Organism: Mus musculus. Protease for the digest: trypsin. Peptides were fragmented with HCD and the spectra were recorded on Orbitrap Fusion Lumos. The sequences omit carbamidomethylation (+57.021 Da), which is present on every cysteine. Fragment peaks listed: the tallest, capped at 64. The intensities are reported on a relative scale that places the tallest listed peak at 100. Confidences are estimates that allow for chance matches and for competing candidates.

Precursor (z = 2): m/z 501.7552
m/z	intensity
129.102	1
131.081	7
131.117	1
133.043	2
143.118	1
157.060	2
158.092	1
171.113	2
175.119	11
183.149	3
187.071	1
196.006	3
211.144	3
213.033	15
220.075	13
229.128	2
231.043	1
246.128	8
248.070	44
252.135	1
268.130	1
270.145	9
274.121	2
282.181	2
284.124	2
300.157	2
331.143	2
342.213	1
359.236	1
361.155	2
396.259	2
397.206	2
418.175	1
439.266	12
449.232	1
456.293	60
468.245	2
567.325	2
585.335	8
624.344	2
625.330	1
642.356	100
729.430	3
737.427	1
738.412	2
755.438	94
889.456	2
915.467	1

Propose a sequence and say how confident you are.
1) SCLGEPLAR (confidence 0.99)

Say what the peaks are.
Imm-C(cam) = 133.043; LG-CO internal = 143.118; y1-NH3 = 158.092; LG internal = 171.113; y1 = 175.119; PL-CO internal = 183.149; GE internal = 187.071; PL internal = 211.144; a2 = 220.075; y2-NH3 = 229.128; CL-CO internal = 246.128; b2 = 248.070; CL internal = 274.121; PLA internal = 282.181; GEP internal = 284.124; LGE internal = 300.157; CLG internal = 331.143; y3-NH3 = 342.213; y3 = 359.236; b3 = 361.155; LGEP internal = 397.206; b4 = 418.175; y4-NH3 = 439.266; y8-H2O++ = 449.232; y4 = 456.293; y5-H2O = 567.325; y5 = 585.335; y6-H2O = 624.344; y6-NH3 = 625.330; y6 = 642.356; y7-H2O = 737.427; y7-NH3 = 738.412; y7 = 755.438; y8 = 915.467

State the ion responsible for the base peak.
It is y6 at m/z 642.356: the last 6 residues (GEPLAR), charge 1+.

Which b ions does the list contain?
b2, b3 and b4.

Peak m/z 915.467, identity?
The peak at m/z 915.467 belongs to y8, i.e. the last 8 residues (CLGEPLAR), charge 1+.

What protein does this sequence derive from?
Cytochrome P450 2D26 (Cyp2d26, Q8CIM7), residues 445 to 453; the same sequence is also encoded elsewhere (other genes: 4).